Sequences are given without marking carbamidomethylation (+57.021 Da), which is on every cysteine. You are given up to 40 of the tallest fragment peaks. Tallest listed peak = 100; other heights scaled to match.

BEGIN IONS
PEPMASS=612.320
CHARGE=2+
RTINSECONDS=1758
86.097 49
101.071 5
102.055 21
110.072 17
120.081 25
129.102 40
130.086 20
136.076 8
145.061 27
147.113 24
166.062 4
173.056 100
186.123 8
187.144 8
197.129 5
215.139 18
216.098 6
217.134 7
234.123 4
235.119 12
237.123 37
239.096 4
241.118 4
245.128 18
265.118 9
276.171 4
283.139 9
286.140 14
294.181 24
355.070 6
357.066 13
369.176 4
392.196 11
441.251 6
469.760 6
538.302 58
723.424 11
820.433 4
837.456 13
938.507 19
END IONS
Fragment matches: 173.056 -> b1, 538.302 -> y4, 86.097 -> imm(L/I), 129.102 -> y1-H2O, 145.061 -> a1, 120.081 -> imm(F), 294.181 -> y2, 147.113 -> y1, 102.055 -> imm(E), 130.086 -> y1-NH3, 938.507 -> y8, 215.139 -> internal IT, 245.128 -> internal PF, 286.140 -> b2, 837.456 -> y7, 392.196 -> internal PFF, 723.424 -> y6, 187.144 -> internal IT-CO, 186.123 -> internal GK, 217.134 -> internal PF-CO, 469.760 -> y8++, 441.251 -> y3, 216.098 -> internal TN, 197.129 -> internal IT-H2O, 276.171 -> y2-H2O, 820.433 -> y7-NH3, 369.176 -> b3-H2O
Sequence: [+43.0058]-EITNGKPFFK
Confidence: 90%
Also possible: none
Backbone bonds with an ion: 8 of 9
Protein match: Fibrillin-1 (FBN1, P35555)
Location: 1018-1027
Organism: Homo sapiens
Residues the ladder does not order: G5-K6

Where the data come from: The specimen is from Homo sapiens. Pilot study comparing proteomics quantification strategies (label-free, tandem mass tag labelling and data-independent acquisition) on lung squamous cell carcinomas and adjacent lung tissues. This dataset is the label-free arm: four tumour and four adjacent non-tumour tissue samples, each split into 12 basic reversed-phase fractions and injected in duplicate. Conditions of this sample: material: lung tissue; clinical group: lung squamous cell carcinoma tumor; method: label-free LC-MS/MS, Q Exactive, basic reversed-phase fractionation; fraction: bRPLC fraction 07. Digestion enzyme: trypsin. Fragmentation = HCD.